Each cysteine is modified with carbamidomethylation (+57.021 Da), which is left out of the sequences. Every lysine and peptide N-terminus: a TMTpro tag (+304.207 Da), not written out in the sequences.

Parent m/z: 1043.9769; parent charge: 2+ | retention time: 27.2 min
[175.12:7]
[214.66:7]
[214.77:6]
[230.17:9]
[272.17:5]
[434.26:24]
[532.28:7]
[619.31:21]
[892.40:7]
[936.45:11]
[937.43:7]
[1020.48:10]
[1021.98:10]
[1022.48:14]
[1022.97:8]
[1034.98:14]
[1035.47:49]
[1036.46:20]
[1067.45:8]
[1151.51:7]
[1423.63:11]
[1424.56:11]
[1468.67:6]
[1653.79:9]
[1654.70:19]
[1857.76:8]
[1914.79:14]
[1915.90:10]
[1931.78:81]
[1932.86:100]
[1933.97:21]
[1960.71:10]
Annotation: {"175.12": "y1", "434.26": "b1", "532.28": "y6", "619.31": "y7", "936.45": "y10", "1020.48": "b6", "1034.98": "prec-H2O++", "1035.47": "prec-NH3++", "1423.63": "y14", "1468.67": "b10"}
Rank 1: ETENNQMTSESGATAGR (strong)
Intensity explained: 29%
Bonds covered: 7 of 16
Source protein: E3 ubiquitin-protein ligase Praja-2 (PJA2, O43164)
Species: Homo sapiens
Neutral mass: 2085.939 Da

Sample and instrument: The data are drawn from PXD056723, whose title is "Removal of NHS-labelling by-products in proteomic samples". The study's record names Homo sapiens and Bos taurus. Digestion of the proteins employed trypsin. Instrument: Orbitrap Ascend (fragmentation by HCD).